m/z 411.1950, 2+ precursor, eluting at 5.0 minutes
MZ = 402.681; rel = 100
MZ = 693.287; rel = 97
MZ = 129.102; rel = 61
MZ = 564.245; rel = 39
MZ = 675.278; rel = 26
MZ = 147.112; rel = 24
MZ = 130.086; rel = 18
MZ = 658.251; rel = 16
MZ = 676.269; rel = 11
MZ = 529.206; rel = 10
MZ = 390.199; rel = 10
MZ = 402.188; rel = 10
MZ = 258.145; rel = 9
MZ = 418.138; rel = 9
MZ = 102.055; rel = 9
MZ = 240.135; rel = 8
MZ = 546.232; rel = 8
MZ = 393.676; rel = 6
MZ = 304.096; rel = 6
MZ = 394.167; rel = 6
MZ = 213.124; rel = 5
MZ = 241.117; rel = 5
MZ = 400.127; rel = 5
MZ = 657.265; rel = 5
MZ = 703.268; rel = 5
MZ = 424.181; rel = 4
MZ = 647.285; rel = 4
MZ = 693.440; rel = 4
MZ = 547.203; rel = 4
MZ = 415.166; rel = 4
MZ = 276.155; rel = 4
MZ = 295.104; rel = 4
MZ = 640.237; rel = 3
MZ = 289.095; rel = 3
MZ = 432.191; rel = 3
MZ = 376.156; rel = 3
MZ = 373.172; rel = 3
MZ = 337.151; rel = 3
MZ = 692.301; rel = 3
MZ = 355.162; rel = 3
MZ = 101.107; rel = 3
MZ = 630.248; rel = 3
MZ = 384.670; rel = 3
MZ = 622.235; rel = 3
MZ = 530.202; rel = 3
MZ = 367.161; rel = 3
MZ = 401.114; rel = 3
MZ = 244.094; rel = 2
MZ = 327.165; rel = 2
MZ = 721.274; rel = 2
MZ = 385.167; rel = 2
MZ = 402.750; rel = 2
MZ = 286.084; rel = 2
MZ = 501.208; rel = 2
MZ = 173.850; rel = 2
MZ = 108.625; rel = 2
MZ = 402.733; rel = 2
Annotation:
| m/z | ion |
|---|---|
| 147.112 | y1 +K |
| 276.155 | y2 +E |
| 693.287 | y6 |
| 546.232 | b5 |
| 675.278 | b6 +E |
| 129.102 | y1-H2O |
| 130.086 | y1-NH3 |
| 258.145 | y2-H2O |
| 676.269 | y6-NH3 |
| 529.206 | b5-NH3 |
| 657.265 | b6-H2O |
| 658.251 | b6-NH3 |
| 101.107 | a1 |
| 647.285 | a6 |
| 402.188 | prec-H2O(2+) |
| 402.681 | prec-NH3(2+) |
| 289.095 | int CGQ |
| 418.138 | int CGQE |
| 102.055 | imm(E) |
Proposed peptide: KCGQEEK (favoured, 70%)
Precursor neutral mass: 820.375 Da

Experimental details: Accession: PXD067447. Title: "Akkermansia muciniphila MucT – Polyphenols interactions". Material from Akkermansia muciniphila ATCC BAA-835 was analysed. The sample: strain: MucT (ATCC BAA-835); material: cells; medium: basal medium; treatment: vehicle control; time: 21 h. Enzymatic digestion was performed using trypsin. Instrument = Orbitrap Exploris 480; fragmentation = HCD.